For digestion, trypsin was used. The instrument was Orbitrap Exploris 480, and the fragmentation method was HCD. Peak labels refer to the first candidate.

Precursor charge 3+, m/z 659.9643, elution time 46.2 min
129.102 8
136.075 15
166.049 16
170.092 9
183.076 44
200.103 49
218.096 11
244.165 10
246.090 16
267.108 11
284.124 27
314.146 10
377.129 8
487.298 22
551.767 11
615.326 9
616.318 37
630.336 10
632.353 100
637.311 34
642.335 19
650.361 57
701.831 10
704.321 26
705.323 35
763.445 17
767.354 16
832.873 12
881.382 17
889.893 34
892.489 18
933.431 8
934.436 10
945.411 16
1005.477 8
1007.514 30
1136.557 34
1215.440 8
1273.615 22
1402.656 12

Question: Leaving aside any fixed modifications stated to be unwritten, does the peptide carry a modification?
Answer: Nope.

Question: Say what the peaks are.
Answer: y2 +PK 244.165 | y4 +SR 487.298 | y5 +Y 650.361 | y6 +I 763.445 | y7 +E 892.489 | y8 +D 1007.514 | y9 +E 1136.557 | y10 +H 1273.615 | y10++ 637.311 | y11 +E 1402.656 | y11++ 701.831 | y12++ +M 767.354 | y13++ +M 832.873 | y14++ +N 889.893 | b2 +AQ 200.103 | b3 +N 314.146 | b10 1215.440 | y1-H2O 129.102 | y5-H2O 632.353 | y14-NH3++ 881.382 | y15-NH3++ 945.411 | b2-NH3 183.076 | int NM-CO 218.096 | int NM 246.090 | int EH 267.108 | int NMM 377.129 | imm Y 136.075

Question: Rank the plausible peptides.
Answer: AQNMMEHEDEIYSRPK
ID confidence: firm, 99%

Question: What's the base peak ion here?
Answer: The signal at m/z 632.353 is annotated y5-H2O: the last 5 residues (YSRPK), charge 1+ after loss of water.

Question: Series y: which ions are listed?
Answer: y2, y4, y5, y6, y7, y8, y9, y10, y11, y12, y13 and y14.

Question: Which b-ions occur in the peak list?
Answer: b2, b3 and b10.

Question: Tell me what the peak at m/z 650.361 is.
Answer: That peak, m/z 650.361, is y5: the last 5 residues (YSRPK), charge 1+.